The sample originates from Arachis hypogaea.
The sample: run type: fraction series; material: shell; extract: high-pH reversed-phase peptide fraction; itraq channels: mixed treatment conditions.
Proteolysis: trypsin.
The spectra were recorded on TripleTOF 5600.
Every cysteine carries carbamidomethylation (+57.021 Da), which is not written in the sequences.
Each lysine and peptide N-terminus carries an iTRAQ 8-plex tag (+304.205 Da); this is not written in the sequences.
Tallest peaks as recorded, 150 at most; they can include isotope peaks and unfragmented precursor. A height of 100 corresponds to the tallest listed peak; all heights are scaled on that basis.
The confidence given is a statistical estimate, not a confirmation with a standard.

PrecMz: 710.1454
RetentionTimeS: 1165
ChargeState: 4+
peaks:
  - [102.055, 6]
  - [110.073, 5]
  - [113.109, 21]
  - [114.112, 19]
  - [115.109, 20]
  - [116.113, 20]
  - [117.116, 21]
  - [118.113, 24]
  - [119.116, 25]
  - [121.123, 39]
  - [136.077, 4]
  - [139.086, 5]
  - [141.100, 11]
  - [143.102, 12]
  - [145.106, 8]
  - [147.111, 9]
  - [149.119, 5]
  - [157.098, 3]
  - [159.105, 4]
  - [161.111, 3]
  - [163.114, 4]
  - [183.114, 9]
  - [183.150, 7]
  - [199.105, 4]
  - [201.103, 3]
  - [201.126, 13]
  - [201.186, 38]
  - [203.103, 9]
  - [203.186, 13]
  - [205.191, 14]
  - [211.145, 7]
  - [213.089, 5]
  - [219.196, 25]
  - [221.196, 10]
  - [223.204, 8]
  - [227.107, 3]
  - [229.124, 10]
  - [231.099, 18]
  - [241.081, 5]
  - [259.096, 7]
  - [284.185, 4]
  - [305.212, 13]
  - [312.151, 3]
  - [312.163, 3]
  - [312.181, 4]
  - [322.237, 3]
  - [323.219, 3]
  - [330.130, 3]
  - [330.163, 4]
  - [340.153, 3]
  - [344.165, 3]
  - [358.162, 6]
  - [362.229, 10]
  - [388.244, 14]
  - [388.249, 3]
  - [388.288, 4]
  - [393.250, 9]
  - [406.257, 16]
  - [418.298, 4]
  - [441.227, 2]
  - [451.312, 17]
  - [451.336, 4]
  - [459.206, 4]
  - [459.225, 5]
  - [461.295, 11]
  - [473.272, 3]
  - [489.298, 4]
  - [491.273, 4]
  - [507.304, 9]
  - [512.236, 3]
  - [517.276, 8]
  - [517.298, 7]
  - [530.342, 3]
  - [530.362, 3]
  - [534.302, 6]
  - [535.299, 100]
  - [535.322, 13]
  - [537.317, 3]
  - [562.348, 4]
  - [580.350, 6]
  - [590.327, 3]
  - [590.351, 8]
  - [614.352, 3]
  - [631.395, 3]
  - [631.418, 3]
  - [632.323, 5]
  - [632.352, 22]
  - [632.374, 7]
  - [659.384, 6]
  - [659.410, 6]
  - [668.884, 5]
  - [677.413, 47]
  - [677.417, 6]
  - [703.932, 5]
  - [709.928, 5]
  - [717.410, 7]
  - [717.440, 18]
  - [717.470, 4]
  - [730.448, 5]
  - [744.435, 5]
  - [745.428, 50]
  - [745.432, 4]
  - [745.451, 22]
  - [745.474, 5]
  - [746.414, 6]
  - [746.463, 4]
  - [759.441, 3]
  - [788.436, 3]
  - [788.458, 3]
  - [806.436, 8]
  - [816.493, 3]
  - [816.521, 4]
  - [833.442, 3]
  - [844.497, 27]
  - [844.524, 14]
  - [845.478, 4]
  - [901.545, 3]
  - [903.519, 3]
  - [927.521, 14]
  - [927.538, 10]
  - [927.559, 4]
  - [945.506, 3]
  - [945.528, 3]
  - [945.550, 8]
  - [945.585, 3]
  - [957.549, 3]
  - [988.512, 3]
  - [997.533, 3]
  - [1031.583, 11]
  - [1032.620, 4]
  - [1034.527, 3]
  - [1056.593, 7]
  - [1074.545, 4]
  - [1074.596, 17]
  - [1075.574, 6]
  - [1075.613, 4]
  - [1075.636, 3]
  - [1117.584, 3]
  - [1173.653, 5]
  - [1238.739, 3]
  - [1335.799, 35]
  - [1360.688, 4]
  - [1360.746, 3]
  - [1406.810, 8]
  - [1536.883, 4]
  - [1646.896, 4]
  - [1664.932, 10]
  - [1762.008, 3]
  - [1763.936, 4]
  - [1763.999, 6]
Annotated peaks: 451.312 = y1 | 580.350 = y2 | 677.413 = y3 | 806.436 = y4 | 1238.739 = y5 | 1335.799 = y6 | 1406.810 = y7 | 703.932 = y7++ | 1664.932 = y9 | 1763.999 = y10 | 997.533 = y12++ | 406.257 = b1 | 535.299 = b2 | 632.352 = b3 | 745.451 = b4 | 844.497 = b5 | 945.550 = b6 | 1074.596 = b7 | 1173.653 = b8 | 562.348 = y2-H2O | 659.410 = y3-H2O | 788.436 = y4-H2O | 759.441 = y8-H2O++ | 1646.896 = y9-H2O | 517.298 = b2-H2O | 614.352 = b3-H2O | 927.538 = b6-H2O | 1056.593 = b7-H2O | 507.304 = a2 | 717.440 = a4 | 312.151 = int VTE-H2O | 330.130 = int EEA | 330.163 = int VTE | 358.162 = int EVE | 459.206 = int TEVE | 102.055 = E immonium | 305.212 = cleaved tag | 113.109 = reporter | 114.112 = reporter | 115.109 = reporter | 116.113 = reporter | 117.116 = reporter | 118.113 = reporter | 119.116 = reporter
Putative peptide: TEPLVTEVEEAPKEPEK
Assignment confidence: 99%
Close rivals: none close
Modified residues: only the fixed ones
Bonds covered: 15 of 16
Neutral mass: 2836.552 Da
Stretches of unproven order: none